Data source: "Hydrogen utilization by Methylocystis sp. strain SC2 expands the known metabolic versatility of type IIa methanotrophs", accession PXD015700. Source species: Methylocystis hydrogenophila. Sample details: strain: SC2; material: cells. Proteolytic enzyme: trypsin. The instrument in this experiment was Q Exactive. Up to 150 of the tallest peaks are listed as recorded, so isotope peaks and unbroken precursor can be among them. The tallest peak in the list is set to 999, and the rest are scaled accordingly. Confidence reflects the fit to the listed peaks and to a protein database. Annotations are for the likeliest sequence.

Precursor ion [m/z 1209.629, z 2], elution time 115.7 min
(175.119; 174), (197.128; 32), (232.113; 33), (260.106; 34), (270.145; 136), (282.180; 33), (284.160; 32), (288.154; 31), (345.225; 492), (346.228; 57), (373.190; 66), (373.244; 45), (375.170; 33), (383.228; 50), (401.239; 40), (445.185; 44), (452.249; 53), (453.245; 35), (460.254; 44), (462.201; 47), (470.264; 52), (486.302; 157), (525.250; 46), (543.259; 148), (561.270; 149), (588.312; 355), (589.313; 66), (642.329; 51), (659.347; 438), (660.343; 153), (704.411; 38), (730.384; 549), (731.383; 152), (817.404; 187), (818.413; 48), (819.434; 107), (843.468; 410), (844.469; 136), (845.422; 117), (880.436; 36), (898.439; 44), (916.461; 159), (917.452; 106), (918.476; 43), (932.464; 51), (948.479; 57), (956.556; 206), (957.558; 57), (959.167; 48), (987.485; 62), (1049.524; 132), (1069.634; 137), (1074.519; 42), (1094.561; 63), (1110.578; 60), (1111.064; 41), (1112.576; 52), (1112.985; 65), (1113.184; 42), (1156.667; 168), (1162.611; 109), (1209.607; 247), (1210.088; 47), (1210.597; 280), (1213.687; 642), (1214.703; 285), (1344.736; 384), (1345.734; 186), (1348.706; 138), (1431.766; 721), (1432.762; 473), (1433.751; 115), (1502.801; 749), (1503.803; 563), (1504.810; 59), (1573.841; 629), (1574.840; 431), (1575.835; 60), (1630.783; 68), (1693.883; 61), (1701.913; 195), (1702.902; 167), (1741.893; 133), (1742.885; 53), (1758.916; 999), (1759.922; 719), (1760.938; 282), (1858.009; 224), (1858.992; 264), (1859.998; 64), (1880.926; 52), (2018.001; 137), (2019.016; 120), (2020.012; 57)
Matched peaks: y(19) = 1758.916, y(16) = 1502.801, y(15) = 1431.766, y(19)+i = 1759.922, y(13) = 1213.687, y(17) = 1573.841, y(16)+i = 1503.803, y(8) = 730.384, y(3) = 345.225, y(15)+i = 1432.762, y(7) = 659.347, y(17)+i = 1574.840, y(9) = 843.468, y(14) = 1344.736, y(6) = 588.312, y(19)+2i = 1760.938, y(20) = 1858.009, y(10) = 956.556, y(18) = 1701.913, y(14)+i = 1345.734, y(1) = 175.119, y(12) = 1156.667, b(9) = 916.461, y(8)+i = 731.383, b(5) = 561.270, b(5)-18 = 543.259, y(21) = 2018.001, y(11) = 1069.634, b(3)-18 = 270.145, y(9)+i = 844.469, b(18)-18 = 1741.893, y(21)+i = 2019.016, b(8) = 845.422, y(6)+i = 589.313, internal-LC[+57.0215]V = 373.190, b(10) = 987.485, y(17)+2i = 1575.835, y(16)+2i = 1504.810, y(3)+i = 346.228, y(10)+i = 957.558, y(21)+2i = 2020.012, b(18)-18+i = 1742.885, b(6)-18 = 642.329, b(4)-18 = 383.228, internal-STLC[+57.0215] = 462.201, a(4) = 373.244, y(4) = 460.254, internal-C[+57.0215]VGQ = 445.185, b(9)-18 = 898.439, b(11) = 1074.519, b(4) = 401.239, internal-C[+57.0215]V = 260.106, internal-TLC[+57.0215] = 375.170, internal-C[+57.0215]V-28 = 232.113, b(3) = 288.154
Likeliest peptide: VSTLC[+57.0215]VGQAASMGSLLLAAGADGLR
Estimated probability: 99%
Modified residues: carbamidomethylation on C5 | Theoretical neutral mass: 2417.2407 Da | Share of listed intensity explained: 77% | Cleavages seen: 20 of 24 | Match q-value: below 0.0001 | Source protein: ATP-dependent Clp protease proteolytic subunit (clpP, A0ABX6EFE0) | Position in protein: 97-121 | Residues whose order the peaks leave open: V1-T3, G20-A21, G23-L24